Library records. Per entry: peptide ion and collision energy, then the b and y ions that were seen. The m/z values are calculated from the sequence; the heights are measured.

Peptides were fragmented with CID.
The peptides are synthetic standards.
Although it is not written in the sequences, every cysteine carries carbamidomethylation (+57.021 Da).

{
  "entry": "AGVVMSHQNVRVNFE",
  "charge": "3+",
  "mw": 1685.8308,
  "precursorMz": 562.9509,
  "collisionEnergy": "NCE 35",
  "peaks": [[228.13, 9, "b3+"], [295.13, 7, "y2+"], [327.20, 7, "b4+"], [382.21, 4, "y6++"], [405.70, 2, "b8++"], [409.17, 1, "y3+"], [439.23, 1, "y7++"], [458.24, 8, "b5+"], [462.72, 6, "b9++"], [503.26, 1, "y8++"], [508.24, 4, "y4+"], [512.26, 12, "b10++"], [545.28, 17, "b6+"], [571.79, 4, "y9++"], [590.31, 7, "b11++"], [615.30, 30, "y10++"], [639.84, 12, "b12++"], [664.34, 8, "y5+"], [680.82, 66, "y11++"], [682.33, 19, "b7+"], [696.86, 43, "b13++"], [730.36, 100, "y12++"], [763.41, 3, "y6+"], [770.40, 100, "b14++"], [779.89, 14, "y13++"], [808.40, 9, "y14++"], [810.39, 1, "b8+"], [877.45, 1, "y7+"], [924.44, 2, "b9+"], [1005.51, 1, "y8+"], [1023.50, 1, "b10+"]]
}

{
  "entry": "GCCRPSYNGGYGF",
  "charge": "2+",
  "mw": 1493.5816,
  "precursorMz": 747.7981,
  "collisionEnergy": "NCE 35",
  "peaks": [[218.06, 1, "b2+"], [223.11, 2, "y2+"], [378.09, 1, "b3+"], [386.17, 8, "y3+"], [441.17, 1, "b7++"], [443.19, 3, "y4+"], [498.19, 1, "b8++"], [500.21, 7, "y5+"], [526.71, 1, "b9++"], [534.19, 32, "b4+"], [555.22, 4, "b10++"], [559.26, 2, "y10++"], [614.26, 27, "y6+"], [631.24, 3, "b5+"], [636.75, 100, "b11++"], [639.27, 7, "y11++"], [665.26, 69, "b12++"], [718.28, 10, "b6+"], [719.29, 11, "y12++"], [777.32, 4, "y7+"], [864.35, 2, "y8+"], [881.34, 24, "b7+"], [961.41, 33, "y9+"], [995.38, 27, "b8+"], [1052.40, 12, "b9+"], [1109.43, 23, "b10+"], [1117.51, 5, "y10+"], [1272.49, 10, "b11+"], [1277.54, 5, "y11+"], [1329.51, 1, "b12+"]]
}

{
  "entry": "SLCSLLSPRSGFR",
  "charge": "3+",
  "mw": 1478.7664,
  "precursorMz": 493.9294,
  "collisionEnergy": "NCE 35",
  "peaks": [[175.12, 1, "y1+"], [190.11, 1, "y3++"], [201.12, 7, "b2+"], [311.67, 1, "y5++"], [322.19, 1, "y2+"], [360.20, 2, "y6++"], [361.15, 4, "b3+"], [379.21, 1, "y3+"], [403.72, 16, "y7++"], [448.19, 1, "b4+"], [460.26, 11, "y8++"], [466.24, 1, "y4+"], [507.77, 1, "b9++"], [516.80, 4, "y9++"], [560.32, 19, "y10++"], [561.27, 14, "b5+"], [579.80, 1, "b11++"], [622.34, 1, "y5+"], [640.33, 100, "y11++"], [653.33, 1, "b12++"], [674.35, 3, "b6+"], [696.87, 1, "y12++"], [719.39, 1, "y6+"], [761.39, 1, "b7+"], [806.43, 1, "y7+"], [858.44, 1, "b8+"], [919.51, 1, "y8+"]]
}

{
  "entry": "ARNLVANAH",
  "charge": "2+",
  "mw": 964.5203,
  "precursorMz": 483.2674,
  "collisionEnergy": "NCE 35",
  "peaks": [[156.08, 100, "y1+"], [227.11, 12, "y2+"], [228.14, 19, "b4++"], [228.15, 19, "b2+"], [256.13, 3, "y5++"], [277.67, 2, "b5++"], [313.19, 8, "b6++"], [341.16, 9, "y3+"], [342.19, 7, "b3+"], [370.21, 27, "b7++"], [405.73, 14, "b8++"], [412.19, 6, "y4+"], [447.75, 17, "y8++"], [455.27, 72, "b4+"], [511.26, 6, "y5+"], [554.34, 4, "b5+"], [624.35, 5, "y6+"], [625.38, 8, "b6+"], [738.39, 4, "y7+"], [739.42, 12, "b7+"], [810.46, 38, "b8+"], [894.49, 1, "y8+"]]
}

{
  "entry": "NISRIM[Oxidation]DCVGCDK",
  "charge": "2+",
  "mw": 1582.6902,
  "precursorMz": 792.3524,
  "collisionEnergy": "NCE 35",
  "peaks": [[228.13, 1, "b2+"], [262.14, 5, "y2+"], [315.17, 2, "b3+"], [366.20, 1, "b6++"], [422.17, 1, "y3+"], [427.16, 2, "y7++"], [471.27, 1, "b4+"], [479.19, 7, "y4+"], [503.73, 1, "b8++"], [553.26, 1, "b9++"], [557.22, 2, "y9++"], [578.26, 4, "y5+"], [584.35, 3, "b5+"], [635.27, 5, "y10++"], [719.30, 6, "b12++"], [731.39, 3, "b6+"], [735.33, 7, "y12++"], [738.29, 100, "y6+"], [846.41, 15, "b7+"], [853.32, 2, "y7+"], [1000.35, 2, "y8+"], [1006.44, 1, "b8+"], [1105.51, 5, "b9+"], [1113.44, 1, "y9+"], [1162.53, 3, "b10+"], [1322.56, 3, "b11+"], [1356.57, 1, "y11+"], [1437.59, 10, "b12+"]]
}

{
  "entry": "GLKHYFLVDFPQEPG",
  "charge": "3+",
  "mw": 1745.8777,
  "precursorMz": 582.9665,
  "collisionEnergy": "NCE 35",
  "peaks": [[171.11, 1, "b2+"], [173.09, 4, "y2+"], [299.21, 1, "b3+"], [300.17, 1, "b5++"], [302.13, 1, "y3+"], [373.70, 1, "b6++"], [430.19, 1, "y4+"], [430.24, 1, "b7++"], [436.27, 1, "b4+"], [527.25, 2, "y5+"], [537.29, 1, "b9++"], [599.33, 1, "b5+"], [610.83, 2, "b10++"], [659.35, 1, "b11++"], [674.31, 1, "y6+"], [723.38, 9, "b12++"], [746.40, 1, "b6+"], [787.90, 100, "b13++"], [788.89, 38, "y13++"], [789.34, 38, "y7+"], [836.43, 1, "b14++"], [845.44, 1, "y14++"], [859.48, 1, "b7+"], [888.41, 1, "y8+"], [958.55, 1, "b8+"], [1001.49, 1, "y9+"], [1073.58, 1, "b9+"], [1220.65, 1, "b10+"]]
}

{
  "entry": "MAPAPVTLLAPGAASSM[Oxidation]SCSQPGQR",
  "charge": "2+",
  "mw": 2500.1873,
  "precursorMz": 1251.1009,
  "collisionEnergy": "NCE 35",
  "peaks": [[360.20, 1, "y3+"], [371.17, 1, "b4+"], [457.25, 7, "y4+"], [468.23, 1, "b5+"], [567.30, 2, "b6+"], [585.31, 1, "y5+"], [656.27, 1, "y12++"], [668.34, 1, "b7+"], [672.34, 1, "y6+"], [720.30, 1, "y14++"], [768.83, 1, "y15++"], [781.43, 3, "b8+"], [804.35, 1, "y16++"], [832.37, 2, "y7+"], [894.51, 12, "b9+"], [917.43, 1, "y18++"], [919.41, 3, "y8+"], [965.55, 22, "b10+"], [1017.49, 1, "y20++"], [1062.60, 1, "b11+"], [1066.02, 9, "y21++"], [1066.44, 9, "y9+"], [1101.54, 2, "y22++"], [1119.62, 2, "b12+"], [1150.06, 27, "y23++"], [1153.47, 3, "y10+"], [1185.58, 2, "y24++"], [1190.66, 3, "b13+"], [1240.50, 3, "y11+"], [1261.70, 1, "b14+"], [1311.54, 6, "y12+"], [1348.73, 1, "b15+"], [1382.58, 2, "y13+"], [1435.76, 1, "b16+"], [1439.60, 4, "y14+"], [1536.65, 100, "y15+"], [1582.80, 1, "b17+"], [1607.69, 30, "y16+"], [1669.83, 1, "b18+"], [1720.77, 10, "y17+"], [1829.86, 1, "b19+"], [1833.86, 3, "y18+"], [1916.89, 1, "b20+"], [1934.91, 4, "y19+"]]
}

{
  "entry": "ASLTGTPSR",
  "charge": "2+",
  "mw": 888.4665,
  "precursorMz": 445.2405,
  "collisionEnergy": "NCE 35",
  "peaks": [[159.08, 4, "b2+"], [175.12, 1, "y1+"], [259.14, 1, "y5++"], [262.15, 1, "y2+"], [272.16, 10, "b3+"], [309.66, 1, "y6++"], [359.20, 44, "y3+"], [366.21, 58, "y7++"], [373.21, 65, "b4+"], [409.72, 4, "y8++"], [430.23, 13, "b5+"], [460.25, 26, "y4+"], [517.27, 100, "y5+"], [531.28, 17, "b6+"], [618.32, 77, "y6+"], [628.33, 1, "b7+"], [715.36, 1, "b8+"], [731.40, 17, "y7+"], [818.44, 1, "y8+"]]
}

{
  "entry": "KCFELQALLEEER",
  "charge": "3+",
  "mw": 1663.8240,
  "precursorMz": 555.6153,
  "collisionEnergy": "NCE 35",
  "peaks": [[175.12, 5, "y1+"], [217.11, 1, "y3++"], [281.63, 1, "y4++"], [283.13, 1, "b4++"], [289.13, 1, "b2+"], [304.16, 21, "y2+"], [338.17, 18, "y5++"], [339.67, 5, "b5++"], [394.71, 17, "y6++"], [403.70, 19, "b6++"], [430.23, 17, "y7++"], [433.20, 33, "y3+"], [436.20, 1, "b3+"], [439.22, 48, "b7++"], [494.26, 6, "y8++"], [495.76, 95, "b8++"], [550.80, 1, "y9++"], [562.25, 64, "y4+"], [565.24, 11, "b4+"], [615.32, 2, "y10++"], [616.82, 46, "b10++"], [675.33, 100, "y5+"], [678.33, 17, "b5+"], [681.34, 22, "b11++"], [688.86, 8, "y11++"], [745.86, 12, "b12++"], [768.87, 2, "y12++"], [788.41, 19, "y6+"], [806.39, 13, "b6+"], [859.45, 20, "y7+"], [877.42, 22, "b7+"], [987.51, 1, "y8+"], [990.51, 18, "b8+"], [1103.59, 2, "b9+"], [1232.63, 1, "b10+"]]
}

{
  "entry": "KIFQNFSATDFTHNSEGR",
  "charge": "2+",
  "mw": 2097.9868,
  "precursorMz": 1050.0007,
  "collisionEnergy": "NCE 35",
  "peaks": [[361.18, 1, "y3+"], [389.25, 7, "b3+"], [448.22, 7, "y4+"], [517.31, 7, "b4+"], [519.27, 6, "b9++"], [531.73, 3, "y9++"], [562.26, 17, "y5+"], [582.26, 4, "y10++"], [617.78, 2, "y11++"], [631.36, 5, "b5+"], [650.32, 4, "b11++"], [661.29, 3, "y12++"], [699.32, 32, "y6+"], [700.85, 2, "b12++"], [734.83, 5, "y13++"], [769.38, 8, "b13++"], [778.42, 13, "b6+"], [791.85, 14, "y14++"], [800.36, 28, "y7+"], [826.40, 8, "b14++"], [865.46, 11, "b7+"], [869.91, 4, "b15++"], [929.41, 53, "y16++"], [934.43, 11, "b16++"], [936.49, 32, "b8+"], [947.43, 100, "y8+"], [962.94, 8, "b17++"], [985.95, 94, "y17++"], [1037.54, 16, "b9+"], [1062.46, 22, "y9+"], [1152.57, 54, "b10+"], [1163.51, 38, "y10+"], [1234.54, 29, "y11+"], [1299.64, 6, "b11+"], [1321.58, 72, "y12+"], [1400.68, 8, "b12+"], [1468.65, 32, "y13+"], [1537.74, 13, "b13+"], [1582.69, 21, "y14+"], [1651.79, 7, "b14+"], [1710.75, 6, "y15+"], [1857.82, 6, "y16+"], [1867.86, 18, "b16+"], [1924.88, 5, "b17+"], [1970.90, 3, "y17+"]]
}

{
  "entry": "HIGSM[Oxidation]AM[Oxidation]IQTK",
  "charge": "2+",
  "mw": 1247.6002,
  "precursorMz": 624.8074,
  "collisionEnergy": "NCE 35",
  "peaks": [[248.16, 4, "y2+"], [251.15, 35, "b2+"], [271.62, 1, "b5++"], [307.14, 1, "b6++"], [308.17, 1, "b3+"], [354.19, 1, "y6++"], [376.22, 3, "y3+"], [380.66, 1, "b7++"], [395.20, 2, "b4+"], [437.20, 1, "b8++"], [471.23, 2, "y8++"], [489.30, 4, "y4+"], [501.23, 1, "b9++"], [542.24, 3, "b5+"], [551.75, 5, "b10++"], [556.28, 20, "y10++"], [613.28, 3, "b6+"], [636.34, 1, "y5+"], [707.38, 5, "y6+"], [760.31, 6, "b7+"], [854.41, 3, "y7+"], [873.40, 10, "b8+"], [941.44, 6, "y8+"], [998.46, 100, "y9+"], [1001.45, 10, "b9+"], [1102.50, 6, "b10+"], [1111.55, 11, "y10+"]]
}